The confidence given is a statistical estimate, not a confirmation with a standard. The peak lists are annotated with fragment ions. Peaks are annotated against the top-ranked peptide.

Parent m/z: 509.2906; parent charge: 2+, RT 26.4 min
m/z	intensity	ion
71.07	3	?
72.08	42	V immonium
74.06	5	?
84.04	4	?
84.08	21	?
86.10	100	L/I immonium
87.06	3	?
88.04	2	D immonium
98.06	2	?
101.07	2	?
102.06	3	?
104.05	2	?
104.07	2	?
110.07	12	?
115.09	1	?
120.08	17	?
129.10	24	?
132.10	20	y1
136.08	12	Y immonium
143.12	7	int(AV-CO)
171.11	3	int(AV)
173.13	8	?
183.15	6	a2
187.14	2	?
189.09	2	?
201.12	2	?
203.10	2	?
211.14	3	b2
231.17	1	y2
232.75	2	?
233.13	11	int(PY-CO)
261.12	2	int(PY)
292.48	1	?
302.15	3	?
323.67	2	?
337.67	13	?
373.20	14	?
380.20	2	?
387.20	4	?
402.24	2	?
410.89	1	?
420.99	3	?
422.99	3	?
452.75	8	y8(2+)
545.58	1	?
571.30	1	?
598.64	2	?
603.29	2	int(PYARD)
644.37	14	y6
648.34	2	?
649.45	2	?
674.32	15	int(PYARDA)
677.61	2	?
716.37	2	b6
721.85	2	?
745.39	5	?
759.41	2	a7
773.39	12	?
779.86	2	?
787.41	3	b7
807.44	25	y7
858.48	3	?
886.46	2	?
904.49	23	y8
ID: IPYARDAVI (99%)
Modifications: none | Theoretical neutral mass: 1016.5655 Da | Error: +1.1 ppm | Bonds covered: 6 of 8 | Observed mass: 1016.567 Da

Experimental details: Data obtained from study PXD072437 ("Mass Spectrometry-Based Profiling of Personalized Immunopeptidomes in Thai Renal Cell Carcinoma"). Sample: Homo sapiens. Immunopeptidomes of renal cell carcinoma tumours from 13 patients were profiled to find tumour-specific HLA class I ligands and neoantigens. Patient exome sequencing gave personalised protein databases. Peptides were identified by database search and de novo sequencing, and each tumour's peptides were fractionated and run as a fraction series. Sample details: material: kidney tumour tissue; clinical group: renal cell carcinoma; extract: HLA class I immunopeptides (W6/32 immunoprecipitation); fraction: 3. Sample preparation did not include digestion with a protease. MS used: Q Exactive HF.